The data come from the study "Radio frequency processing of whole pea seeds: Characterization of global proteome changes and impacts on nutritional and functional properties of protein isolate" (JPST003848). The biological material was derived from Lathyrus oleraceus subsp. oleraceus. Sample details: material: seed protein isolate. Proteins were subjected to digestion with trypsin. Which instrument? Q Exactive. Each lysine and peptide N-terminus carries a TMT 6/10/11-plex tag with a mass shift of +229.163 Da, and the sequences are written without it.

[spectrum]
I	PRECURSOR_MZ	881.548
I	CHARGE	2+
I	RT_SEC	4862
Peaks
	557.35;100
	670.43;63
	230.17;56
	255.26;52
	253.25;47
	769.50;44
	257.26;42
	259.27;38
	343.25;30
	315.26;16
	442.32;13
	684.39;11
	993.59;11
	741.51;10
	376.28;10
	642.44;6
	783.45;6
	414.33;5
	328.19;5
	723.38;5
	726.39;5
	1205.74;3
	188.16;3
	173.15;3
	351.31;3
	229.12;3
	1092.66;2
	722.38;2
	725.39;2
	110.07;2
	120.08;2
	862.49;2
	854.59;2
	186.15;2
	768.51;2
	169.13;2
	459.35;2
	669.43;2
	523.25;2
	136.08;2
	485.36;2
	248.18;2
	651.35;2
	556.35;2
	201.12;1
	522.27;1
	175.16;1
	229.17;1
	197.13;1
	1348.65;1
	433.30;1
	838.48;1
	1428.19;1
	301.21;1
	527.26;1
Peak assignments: y1 (376.28); y2 (433.30); y5 (684.39); y6 (783.45); y8 (993.59); y9 (1092.66); y10 (1205.74); b1 (343.25); b2 (442.32); b3 (557.35); b4 (670.43); b5 (769.50); a1 (315.26); a2 (414.33); a4 (642.44); a5 (741.51); int(PV-CO) (169.13); int(PV) (197.13); int(DL-CO) (201.12); int(DL) (229.12); int(VDL) (328.19); cleaved tag (230.17)
First choice: LVDLVIPVN[Ammonia-loss]GPGK - 70%; else something unlisted - 30%